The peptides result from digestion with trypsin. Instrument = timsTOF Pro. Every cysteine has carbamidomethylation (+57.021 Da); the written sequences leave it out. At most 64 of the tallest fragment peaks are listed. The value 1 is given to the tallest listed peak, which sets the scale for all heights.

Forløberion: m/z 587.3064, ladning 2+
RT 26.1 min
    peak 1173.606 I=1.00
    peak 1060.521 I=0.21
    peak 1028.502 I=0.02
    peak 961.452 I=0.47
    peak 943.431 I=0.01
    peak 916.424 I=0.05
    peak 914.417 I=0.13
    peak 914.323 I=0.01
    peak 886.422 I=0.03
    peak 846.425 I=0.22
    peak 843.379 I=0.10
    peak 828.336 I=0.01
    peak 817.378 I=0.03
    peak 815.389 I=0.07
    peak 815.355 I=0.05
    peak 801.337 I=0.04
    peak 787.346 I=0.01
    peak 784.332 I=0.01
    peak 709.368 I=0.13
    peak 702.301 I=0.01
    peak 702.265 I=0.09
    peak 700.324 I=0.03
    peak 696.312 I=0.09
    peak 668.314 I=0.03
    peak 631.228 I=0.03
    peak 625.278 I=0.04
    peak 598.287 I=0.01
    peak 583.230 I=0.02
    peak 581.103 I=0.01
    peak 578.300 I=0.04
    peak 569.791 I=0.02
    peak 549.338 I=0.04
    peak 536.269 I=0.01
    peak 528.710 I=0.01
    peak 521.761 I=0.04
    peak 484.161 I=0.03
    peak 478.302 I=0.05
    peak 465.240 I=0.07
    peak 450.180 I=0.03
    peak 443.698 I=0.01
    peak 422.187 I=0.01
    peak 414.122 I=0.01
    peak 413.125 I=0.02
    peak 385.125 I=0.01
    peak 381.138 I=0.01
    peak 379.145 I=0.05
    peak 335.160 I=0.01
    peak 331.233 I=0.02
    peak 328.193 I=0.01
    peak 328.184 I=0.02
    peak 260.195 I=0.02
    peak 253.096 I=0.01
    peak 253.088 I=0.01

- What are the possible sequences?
  LVDHCAFALK - confident, 99%

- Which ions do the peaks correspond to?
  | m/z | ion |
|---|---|
| 260.195 | y2 |
| 331.233 | y3 |
| 478.302 | y4 |
| 549.338 | y5 |
| 709.368 | y6 |
| 846.425 | y7 |
| 961.452 | y8 |
| 1060.521 | y9 |
| 328.184 | b3 |
| 465.240 | b4 |
| 625.278 | b5 |
| 696.312 | b6 |
| 843.379 | b7 |
| 914.417 | b8 |
| 521.761 | y9-18^2 |
| 668.314 | a6 |
| 815.389 | a7 |
| 886.422 | a8 |
| 578.300 | p-18^2 |
| 1173.606 | p |
| 379.145 | internal CAF |
| 413.125 | internal DHC |
| 450.180 | internal CAFA |
| 484.161 | internal DHCA |